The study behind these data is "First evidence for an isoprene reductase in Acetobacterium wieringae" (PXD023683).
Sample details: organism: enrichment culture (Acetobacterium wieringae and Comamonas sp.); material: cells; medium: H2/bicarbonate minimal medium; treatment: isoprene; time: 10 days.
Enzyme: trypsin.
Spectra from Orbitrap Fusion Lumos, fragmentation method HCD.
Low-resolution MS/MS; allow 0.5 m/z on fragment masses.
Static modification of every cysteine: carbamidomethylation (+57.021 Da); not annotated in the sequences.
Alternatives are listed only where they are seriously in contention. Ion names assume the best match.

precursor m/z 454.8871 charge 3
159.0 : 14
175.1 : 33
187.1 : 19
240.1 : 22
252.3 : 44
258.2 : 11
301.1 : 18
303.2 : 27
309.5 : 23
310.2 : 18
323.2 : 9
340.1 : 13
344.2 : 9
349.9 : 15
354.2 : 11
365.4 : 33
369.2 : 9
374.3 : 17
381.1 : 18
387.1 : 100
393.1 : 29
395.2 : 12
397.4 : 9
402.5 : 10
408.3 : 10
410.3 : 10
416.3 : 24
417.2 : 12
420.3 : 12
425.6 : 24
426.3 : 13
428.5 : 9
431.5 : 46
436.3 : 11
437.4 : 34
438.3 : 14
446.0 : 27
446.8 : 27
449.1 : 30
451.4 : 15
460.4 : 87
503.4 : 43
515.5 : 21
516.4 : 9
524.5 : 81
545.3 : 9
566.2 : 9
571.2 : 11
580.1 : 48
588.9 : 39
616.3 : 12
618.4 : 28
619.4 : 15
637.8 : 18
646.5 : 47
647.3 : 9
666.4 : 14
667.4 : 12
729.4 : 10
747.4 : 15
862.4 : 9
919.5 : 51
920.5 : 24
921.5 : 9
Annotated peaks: y1 (175.1), y2 (303.2), y3 (416.3), y4 (503.4), y4 2+ (252.3), y5 (618.4), y6 (747.4), y6 2+ (374.3), y7 (862.4), y8 (919.5), y8 2+ (460.4), y9 2+ (524.5), y10 2+ (588.9), y11 2+ (646.5), b2 (187.1), b6 (616.3), y11 3+ or y7 2+ (431.5), precursor-H2O 3+ (449.1), y8 isotope (920.5)
Leading candidate: ADEKGDEDSLKR
Confidence in the match: secure
Mods: none
Theoretical neutral mass: 1361.6423 Da
Intensity explained: 46%
Bonds covered: 11 of 11
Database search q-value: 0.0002
Observed mass: 1361.639 Da
Order not shown by the fragments: none